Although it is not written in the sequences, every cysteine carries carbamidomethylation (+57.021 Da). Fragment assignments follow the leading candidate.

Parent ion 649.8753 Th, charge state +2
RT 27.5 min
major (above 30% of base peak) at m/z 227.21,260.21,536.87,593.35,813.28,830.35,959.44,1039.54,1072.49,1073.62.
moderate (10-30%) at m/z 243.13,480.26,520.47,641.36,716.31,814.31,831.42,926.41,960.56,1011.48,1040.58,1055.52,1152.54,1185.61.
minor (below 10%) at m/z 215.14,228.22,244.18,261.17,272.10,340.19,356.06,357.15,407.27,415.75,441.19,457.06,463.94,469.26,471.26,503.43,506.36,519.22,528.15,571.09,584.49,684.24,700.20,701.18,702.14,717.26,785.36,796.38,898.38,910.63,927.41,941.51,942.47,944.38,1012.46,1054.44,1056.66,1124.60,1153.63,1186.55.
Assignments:
  227.21 b2
  243.13 y2-NH3
  260.21 y2
  340.19 b3
  415.75 y7^2
  441.19 a4
  469.26 b4
  480.26 y8^2
  503.43 y4
  520.47 b9^2
  536.87 y9^2
  593.35 y10^2
  716.31 y6
  717.26 y6 iso1
  796.38 b7
  830.35 y7
  831.42 y7 iso1
  910.63 b8
  941.51 y8-H2O
  959.44 y8
  960.56 y8 iso1
  1011.48 a9
  1039.54 b9
  1040.58 b9 iso1
  1054.44 y9-H2O
  1055.52 y9-NH3
  1056.66 y9-NH3 iso1
  1072.49 y9
  1073.62 y9 iso1
  1124.60 a10
  1152.54 b10
  1153.63 b10 iso1
  1185.61 y10
  1186.55 y10 iso1
Best hit: ILLENGRNEIK, 0.99
Calculated mass: 1297.7354 Da; Error: +0.5 ppm; Explained intensity: 76%; Bonds covered: 9 of 10; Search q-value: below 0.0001; Source protein: Bacillopeptidase F (bpr, P16397); Protein positions: 1294-1304; Observed mass: 1297.736 Da; Order not fixed by the main ion series: G6-R7

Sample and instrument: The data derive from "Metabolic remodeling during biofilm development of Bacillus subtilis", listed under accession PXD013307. Sample origin: Bacillus subtilis subsp. subtilis NCIB 3610 = ATCC 6051 = DSM 10. Conditions of this sample: strain: NCIB 3610; material: pellicle biofilm cells; time: 32 h. The proteins had been digested by trypsin. Method used for fragmentation: HCD. Fragment masses are of low resolution, good to about 0.5 m/z.